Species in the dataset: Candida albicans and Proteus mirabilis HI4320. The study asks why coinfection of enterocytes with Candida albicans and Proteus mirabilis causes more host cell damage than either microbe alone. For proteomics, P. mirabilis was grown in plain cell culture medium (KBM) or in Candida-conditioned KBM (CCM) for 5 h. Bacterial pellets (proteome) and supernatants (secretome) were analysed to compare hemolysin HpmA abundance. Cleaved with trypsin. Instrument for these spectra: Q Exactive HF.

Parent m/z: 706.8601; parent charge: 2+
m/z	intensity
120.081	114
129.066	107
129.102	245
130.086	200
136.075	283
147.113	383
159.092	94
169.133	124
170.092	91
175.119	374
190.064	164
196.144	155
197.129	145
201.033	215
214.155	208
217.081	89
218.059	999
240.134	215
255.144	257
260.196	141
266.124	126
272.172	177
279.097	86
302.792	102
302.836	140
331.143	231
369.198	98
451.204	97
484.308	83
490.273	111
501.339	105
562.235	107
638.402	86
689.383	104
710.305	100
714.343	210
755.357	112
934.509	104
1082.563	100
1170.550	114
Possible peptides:
* GC[+57.0215]IMQNAHQLLK, probability 0.99
PTMs: carbamidomethylation on C2
Theoretical neutral mass: 1411.7064 Da
Precursor mass error: -0.6 ppm
Share of listed intensity explained: 41%
Bond coverage: 6 of 11
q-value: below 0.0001
Source protein: Haloacid dehalogenase-like hydrolase (PMI3347, B4F1Y8)
Position in protein: 228-239
Taxon: Proteus mirabilis
Observed mass: 1411.706 Da
Assigned peaks:
120.081	114	?
129.066	107	?
129.102	245	y1-H2O
130.086	200	y1-NH3
136.075	283	?
147.113	383	y1
159.092	94	?
169.133	124	?
170.092	91	?
175.119	374	?
190.064	164	a2
196.144	155	?
197.129	145	?
201.033	215	?
214.155	208	?
217.081	89	?
218.059	999	b2
240.134	215	?
255.144	257	?
260.196	141	y2
266.124	126	?
272.172	177	?
279.097	86	?
302.792	102	?
302.836	140	?
331.143	231	b3
369.198	98	?
451.204	97	int(QNAH)
484.308	83	y4-NH3
490.273	111	?
501.339	105	y4
562.235	107	?
638.402	86	y5
689.383	104	?
710.305	100	?
714.343	210	?
755.357	112	?
934.509	104	y8-NH3
1082.563	100	?
1170.550	114	?